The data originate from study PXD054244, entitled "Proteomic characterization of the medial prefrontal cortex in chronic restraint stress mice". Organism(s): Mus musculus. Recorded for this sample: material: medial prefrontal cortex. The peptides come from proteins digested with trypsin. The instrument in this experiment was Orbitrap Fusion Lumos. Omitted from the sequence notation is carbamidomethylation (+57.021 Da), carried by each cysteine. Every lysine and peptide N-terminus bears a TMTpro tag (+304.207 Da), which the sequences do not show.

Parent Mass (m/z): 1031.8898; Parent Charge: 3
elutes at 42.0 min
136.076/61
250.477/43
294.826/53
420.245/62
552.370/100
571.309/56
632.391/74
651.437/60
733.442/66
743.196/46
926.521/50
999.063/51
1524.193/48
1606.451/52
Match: DVLTSTYGATAETLSTSTTTHVTK (toss-up, 60%) or something else (toss-up, 40%)
Observed mass: 3092.648 Da
Peak assignments:
m/z 136.076: imm. Y
m/z 420.245: b1
m/z 552.370: y2
m/z 632.391: b3
m/z 651.437: y3
m/z 733.442: b4